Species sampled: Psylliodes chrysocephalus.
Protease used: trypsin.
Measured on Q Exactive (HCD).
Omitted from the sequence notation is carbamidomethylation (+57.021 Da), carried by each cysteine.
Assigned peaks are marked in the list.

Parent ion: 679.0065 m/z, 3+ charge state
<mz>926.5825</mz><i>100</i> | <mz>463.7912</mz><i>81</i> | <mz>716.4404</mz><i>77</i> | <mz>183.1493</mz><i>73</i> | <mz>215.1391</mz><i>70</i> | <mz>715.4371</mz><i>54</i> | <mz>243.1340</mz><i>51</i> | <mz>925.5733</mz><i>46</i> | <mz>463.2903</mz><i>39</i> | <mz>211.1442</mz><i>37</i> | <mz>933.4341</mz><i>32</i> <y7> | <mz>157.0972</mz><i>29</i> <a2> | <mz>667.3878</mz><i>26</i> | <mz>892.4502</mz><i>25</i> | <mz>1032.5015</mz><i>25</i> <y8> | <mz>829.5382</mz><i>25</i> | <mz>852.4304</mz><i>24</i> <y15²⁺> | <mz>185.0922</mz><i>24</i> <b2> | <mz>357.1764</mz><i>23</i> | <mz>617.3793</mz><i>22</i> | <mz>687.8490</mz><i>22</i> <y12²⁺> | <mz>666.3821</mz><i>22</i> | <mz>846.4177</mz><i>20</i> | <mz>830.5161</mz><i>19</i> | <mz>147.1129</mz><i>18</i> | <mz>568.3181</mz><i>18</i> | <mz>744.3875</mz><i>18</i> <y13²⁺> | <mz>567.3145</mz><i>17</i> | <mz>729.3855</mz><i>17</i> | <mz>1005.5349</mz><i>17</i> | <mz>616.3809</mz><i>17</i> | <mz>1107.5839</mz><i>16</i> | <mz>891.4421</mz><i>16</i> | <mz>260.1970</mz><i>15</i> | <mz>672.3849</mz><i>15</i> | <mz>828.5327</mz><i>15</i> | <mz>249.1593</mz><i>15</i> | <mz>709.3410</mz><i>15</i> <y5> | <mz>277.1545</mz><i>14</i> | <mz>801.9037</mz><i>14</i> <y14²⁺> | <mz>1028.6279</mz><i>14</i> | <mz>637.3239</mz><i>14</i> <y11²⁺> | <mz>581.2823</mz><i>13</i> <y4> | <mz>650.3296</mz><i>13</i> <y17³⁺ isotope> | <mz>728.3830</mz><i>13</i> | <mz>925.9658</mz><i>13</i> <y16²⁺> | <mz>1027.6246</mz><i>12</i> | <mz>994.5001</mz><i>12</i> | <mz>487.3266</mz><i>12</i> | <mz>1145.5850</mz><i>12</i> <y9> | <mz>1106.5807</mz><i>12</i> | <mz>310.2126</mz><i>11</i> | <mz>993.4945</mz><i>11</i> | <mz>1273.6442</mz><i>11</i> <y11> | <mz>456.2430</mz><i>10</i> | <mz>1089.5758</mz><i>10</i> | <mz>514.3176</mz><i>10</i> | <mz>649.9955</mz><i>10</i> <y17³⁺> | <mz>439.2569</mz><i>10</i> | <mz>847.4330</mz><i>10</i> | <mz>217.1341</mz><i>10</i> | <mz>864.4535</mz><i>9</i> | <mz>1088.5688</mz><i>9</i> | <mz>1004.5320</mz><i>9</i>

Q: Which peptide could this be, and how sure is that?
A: SPFTDLTGAIVSHQWYGR (prob. 99%)